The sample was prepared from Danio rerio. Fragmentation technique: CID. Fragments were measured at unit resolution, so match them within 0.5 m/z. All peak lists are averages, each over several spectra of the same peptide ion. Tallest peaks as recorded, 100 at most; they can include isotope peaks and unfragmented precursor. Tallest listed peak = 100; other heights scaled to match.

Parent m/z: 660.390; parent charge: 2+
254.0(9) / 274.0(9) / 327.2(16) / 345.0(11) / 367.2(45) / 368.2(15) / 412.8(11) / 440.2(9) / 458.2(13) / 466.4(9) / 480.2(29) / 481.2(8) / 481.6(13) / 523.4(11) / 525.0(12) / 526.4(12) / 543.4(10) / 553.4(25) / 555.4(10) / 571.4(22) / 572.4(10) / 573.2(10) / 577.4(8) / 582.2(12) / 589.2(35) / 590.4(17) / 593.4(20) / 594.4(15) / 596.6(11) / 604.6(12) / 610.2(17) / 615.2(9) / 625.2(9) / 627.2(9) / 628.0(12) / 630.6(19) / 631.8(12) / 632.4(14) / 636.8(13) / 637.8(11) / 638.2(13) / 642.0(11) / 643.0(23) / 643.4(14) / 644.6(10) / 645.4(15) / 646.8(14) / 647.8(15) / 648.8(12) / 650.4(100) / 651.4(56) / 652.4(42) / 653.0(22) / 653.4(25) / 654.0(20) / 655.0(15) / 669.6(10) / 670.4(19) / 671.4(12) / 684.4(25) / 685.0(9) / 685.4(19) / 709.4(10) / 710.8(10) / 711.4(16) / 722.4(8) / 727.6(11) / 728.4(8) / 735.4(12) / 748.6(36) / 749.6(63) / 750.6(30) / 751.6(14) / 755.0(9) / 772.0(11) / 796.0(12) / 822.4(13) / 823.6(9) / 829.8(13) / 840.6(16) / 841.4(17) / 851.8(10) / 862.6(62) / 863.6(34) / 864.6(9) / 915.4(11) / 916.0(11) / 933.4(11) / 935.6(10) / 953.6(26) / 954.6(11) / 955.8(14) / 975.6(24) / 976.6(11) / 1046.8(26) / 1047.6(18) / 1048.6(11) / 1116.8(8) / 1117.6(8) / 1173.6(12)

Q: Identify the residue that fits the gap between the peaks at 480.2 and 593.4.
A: The gap amounts to 113.2; the matching residue is leucine or isoleucine (L/I) at residue mass 113.1.

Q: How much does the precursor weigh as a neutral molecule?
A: The calculation (m/z − 1.00728) × 2 returns 1318.765 Da.

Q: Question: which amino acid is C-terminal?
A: Lysine (K).

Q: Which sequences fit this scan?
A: WSALLVGIIYGK
ID confidence: 98%

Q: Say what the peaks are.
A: b3-H2O (327.2) | y3 (367.2) | y3 13C (368.2) | b4-H2O (440.2) | b4 (458.2) | y4 (480.2) | y4 13C (481.2) | b5-H2O (553.4) | b5 (571.4) | b5 13C (572.4) | y5 (593.4) | y6 (650.4) | b6 (670.4) | b7-H2O (709.4) | y7 (749.6) | y7 13C (750.6) | b8 (840.6) | y8 (862.6) | y8 13C (863.6) | b9-H2O (935.6) | b9 (953.6) | b9 13C (954.6) | y9 (975.6) | y9 13C (976.6) | y10 (1046.8) | b11 (1173.6)

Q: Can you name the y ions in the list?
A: y3, y4, y5, y6, y7, y8, y9 and y10.

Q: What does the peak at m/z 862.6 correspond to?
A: For m/z 862.6, the assignment is y8: the last 8 residues (LVGIIYGK), charge 1+.